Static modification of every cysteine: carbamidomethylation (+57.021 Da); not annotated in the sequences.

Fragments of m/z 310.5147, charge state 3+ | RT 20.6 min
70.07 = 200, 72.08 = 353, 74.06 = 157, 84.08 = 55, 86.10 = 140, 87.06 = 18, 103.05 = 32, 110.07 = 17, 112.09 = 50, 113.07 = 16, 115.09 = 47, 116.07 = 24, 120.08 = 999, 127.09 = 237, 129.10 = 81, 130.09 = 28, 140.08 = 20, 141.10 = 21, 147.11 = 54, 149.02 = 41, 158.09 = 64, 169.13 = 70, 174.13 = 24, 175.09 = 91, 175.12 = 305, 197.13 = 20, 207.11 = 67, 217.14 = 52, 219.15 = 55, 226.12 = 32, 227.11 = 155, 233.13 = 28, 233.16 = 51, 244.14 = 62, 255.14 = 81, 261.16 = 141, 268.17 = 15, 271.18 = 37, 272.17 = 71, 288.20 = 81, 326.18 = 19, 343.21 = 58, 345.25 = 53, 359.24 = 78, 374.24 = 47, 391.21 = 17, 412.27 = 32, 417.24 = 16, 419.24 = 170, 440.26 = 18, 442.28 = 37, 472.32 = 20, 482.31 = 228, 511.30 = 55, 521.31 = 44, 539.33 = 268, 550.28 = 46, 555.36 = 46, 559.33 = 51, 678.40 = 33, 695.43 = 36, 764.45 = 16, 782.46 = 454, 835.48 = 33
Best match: FSRPVAPR (99%)
Formula: C42H68N14O10
Monoisotopic mass: 928.5243 Da
Error: -2.2 ppm
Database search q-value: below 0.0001
Species: Schistosoma mansoni
Measured neutral mass: 928.522 Da
Residues the ladder does not order: none
Labelled peaks:
175.12  y1 +R
272.17  y2 +P
343.21  y3 +A
442.28  y4 +V
539.33  y5 +P
695.43  y6 +R
782.46  y7 +S
391.21  b3 +FSR
158.09  y1-NH3
255.14  y2-NH3
326.18  y3-NH3
678.40  y6-NH3
764.45  y7-H2O
207.11  a2
169.13  internal PV-CO
197.13  internal PV
244.14  internal SR
268.17  internal PVA
440.26  internal SRPV
70.07  imm P
72.08  imm V
112.09  imm R-NH3
120.08  imm F

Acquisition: The sample is from Schistosoma mansoni. Sample conditions: material: male head; time: adult, 45 days after mouse infection; sex: male. The digestion used trypsin.